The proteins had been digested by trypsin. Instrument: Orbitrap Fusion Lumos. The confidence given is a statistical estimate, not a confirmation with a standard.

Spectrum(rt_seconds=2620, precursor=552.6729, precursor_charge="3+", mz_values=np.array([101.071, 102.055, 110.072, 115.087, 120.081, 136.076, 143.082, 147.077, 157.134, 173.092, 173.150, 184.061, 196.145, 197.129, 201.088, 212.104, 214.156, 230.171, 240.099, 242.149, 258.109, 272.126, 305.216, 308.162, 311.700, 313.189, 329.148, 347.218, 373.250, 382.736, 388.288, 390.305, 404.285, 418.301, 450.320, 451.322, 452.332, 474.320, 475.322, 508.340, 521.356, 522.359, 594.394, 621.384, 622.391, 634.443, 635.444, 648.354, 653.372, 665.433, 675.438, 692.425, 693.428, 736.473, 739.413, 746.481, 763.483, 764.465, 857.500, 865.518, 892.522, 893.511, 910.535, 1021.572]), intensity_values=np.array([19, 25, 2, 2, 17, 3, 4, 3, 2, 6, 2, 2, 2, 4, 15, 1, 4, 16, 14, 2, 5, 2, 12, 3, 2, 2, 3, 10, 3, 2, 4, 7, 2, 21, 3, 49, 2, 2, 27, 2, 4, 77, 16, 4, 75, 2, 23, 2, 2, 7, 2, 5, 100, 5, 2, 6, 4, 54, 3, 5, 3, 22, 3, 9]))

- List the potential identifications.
  [TMTpro]-IGFAAEQLAK[TMTpro]
Conf.: confident
Not ruled out: nothing close

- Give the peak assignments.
  Q immonium 101.071
E immonium 102.055
int AA-CO 115.087
F immonium 120.081
int AA 143.082
int AE-CO 173.092
int AE 201.088
int QL-CO 214.156
int EQ-H2O 240.099
int QL 242.149
int EQ 258.109
int AAE 272.126
intact tag 305.216
int QLA 313.189
int AEQ 329.148
a1+ 390.305
b1+ 418.301
y1+ 451.322
b2+ 475.322
y2+ 522.359
a3+ 594.394
b3+ 622.391
y3+ 635.444
a4+ 665.433
b4+ 693.428
a5+ 736.473
y4-NH3+ 746.481
b5+ 764.465
a6+ 865.518
b6+ 893.511
b7+ 1021.572

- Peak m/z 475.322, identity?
  The peak at m/z 475.322 is assigned to b2+, which represents the first 2 residues (IG), charge 1+.

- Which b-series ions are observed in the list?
  b1, b2, b3, b4, b5, b6 and b7.